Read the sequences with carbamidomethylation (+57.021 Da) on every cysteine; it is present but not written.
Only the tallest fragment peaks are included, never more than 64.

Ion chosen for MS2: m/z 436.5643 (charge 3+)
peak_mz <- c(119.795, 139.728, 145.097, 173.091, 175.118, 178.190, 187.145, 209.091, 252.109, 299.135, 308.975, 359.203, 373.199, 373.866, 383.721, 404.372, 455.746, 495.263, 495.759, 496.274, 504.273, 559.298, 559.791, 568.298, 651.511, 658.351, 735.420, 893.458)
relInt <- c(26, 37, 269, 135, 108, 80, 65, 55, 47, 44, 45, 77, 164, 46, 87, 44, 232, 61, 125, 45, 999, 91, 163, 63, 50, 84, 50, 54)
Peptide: TAQPGSGPPRPSR
Probability: 99%
Elemental formula: C54H90N20O18; Calculated mass: 1306.6742 Da; Explained intensity: 75%; Protein: Monocarboxylate transporter 4 (SLC16A3, O15427); Position in protein: 203-215; Termini: one end was not made by the enzyme
Assignments: a2 at 145.097, b2 at 173.091, y1 at 175.118, int(PGSG) at 299.135, y3 at 359.203, y7++ at 383.721, y9++ at 455.746, y10-H2O++ at 495.263, y10-NH3++ at 495.759, y10++ at 504.273, y11-H2O++ at 559.298, y11-NH3++ at 559.791, y11++ at 568.298, y9-NH3 at 893.458

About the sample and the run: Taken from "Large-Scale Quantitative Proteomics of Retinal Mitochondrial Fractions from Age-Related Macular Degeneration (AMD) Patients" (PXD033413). Derived from Homo sapiens. The digestion used trypsin. Note that the instrument was Orbitrap Fusion Lumos.